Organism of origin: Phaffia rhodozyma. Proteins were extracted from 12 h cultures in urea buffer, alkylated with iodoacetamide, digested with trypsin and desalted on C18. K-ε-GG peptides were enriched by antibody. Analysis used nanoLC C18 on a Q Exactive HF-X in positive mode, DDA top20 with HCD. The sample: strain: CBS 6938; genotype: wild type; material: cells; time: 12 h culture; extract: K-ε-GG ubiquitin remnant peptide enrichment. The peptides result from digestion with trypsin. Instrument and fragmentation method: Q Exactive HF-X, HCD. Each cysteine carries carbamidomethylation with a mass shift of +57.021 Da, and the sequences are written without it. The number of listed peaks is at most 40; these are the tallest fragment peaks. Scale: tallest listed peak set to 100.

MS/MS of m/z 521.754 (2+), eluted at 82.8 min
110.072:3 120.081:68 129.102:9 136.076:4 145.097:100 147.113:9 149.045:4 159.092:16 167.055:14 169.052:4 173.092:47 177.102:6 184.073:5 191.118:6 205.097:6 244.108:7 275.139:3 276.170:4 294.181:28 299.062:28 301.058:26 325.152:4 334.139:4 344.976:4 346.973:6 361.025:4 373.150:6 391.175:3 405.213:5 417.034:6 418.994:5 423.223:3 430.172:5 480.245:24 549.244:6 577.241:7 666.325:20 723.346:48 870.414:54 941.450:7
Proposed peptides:
- TAFGWGEFK (confidence 99%)
Modified residues: none | Molecular formula: C51H67N11O13 | Theoretical neutral mass: 1041.4920 Da | Explained intensity: 78% | Bond coverage: 8 of 8 | Source protein: Src homology-3 domain (A0A0F7SLA8)
Peak assignments: 147.113 y1 | 294.181 y2 | 423.223 y3 | 480.245 y4 | 666.325 y5 | 723.346 y6 | 870.414 y7 | 941.450 y8 | 173.092 b2 | 129.102 y1-18 | 276.170 y2-18 | 405.213 y3-18 | 325.152 y5-17^2+ | 145.097 a2 | 177.102 internal FG-28 | 205.097 internal FG | 244.108 internal GW | 334.139 internal GEF | 373.150 internal WGE | 391.175 internal FGW | 430.172 internal GWGE | 120.081 immonium F | 159.092 immonium W